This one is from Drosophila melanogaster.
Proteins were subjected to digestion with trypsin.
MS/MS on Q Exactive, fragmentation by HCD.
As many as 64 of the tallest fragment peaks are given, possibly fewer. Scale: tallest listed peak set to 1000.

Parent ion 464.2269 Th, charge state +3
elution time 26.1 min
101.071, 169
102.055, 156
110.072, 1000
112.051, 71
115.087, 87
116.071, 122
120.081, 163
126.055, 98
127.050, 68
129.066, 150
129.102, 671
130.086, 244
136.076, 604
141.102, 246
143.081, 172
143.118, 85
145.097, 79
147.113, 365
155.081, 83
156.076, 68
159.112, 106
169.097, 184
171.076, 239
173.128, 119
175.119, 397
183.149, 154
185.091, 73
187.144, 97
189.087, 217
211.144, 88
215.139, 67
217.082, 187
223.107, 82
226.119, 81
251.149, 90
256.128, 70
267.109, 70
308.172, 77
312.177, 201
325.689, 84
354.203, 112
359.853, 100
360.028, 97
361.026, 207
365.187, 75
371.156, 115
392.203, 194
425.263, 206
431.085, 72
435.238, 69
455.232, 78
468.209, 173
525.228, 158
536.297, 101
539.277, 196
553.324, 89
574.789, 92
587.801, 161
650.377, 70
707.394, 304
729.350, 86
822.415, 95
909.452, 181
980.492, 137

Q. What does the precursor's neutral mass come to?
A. 1389.659 Da, found by subtracting 1.00728 from the m/z and multiplying the difference by 3.

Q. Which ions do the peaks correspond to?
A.
175.119: y1+
312.177: y2+
425.263: y3+
553.324: y4+
650.377: y5+
325.689: y5++
707.394: y6+
354.203: y6++
822.415: y7+
909.452: y8+
455.232: y8++
980.492: y9+
539.277: y10++
359.853: y10+++
587.801: y11++
392.203: y11+++
217.082: b2+
536.297: y4-NH3+
189.087: a2+
256.128: internal PAS
371.156: internal PASN(deam)
468.209: internal PPASN(deam)
525.228: internal PPASN(deam)G
101.071: Q immonium
110.072: H immonium

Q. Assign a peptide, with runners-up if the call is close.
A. TDPPASN(deam)GPQLHR
Probability correct: 99%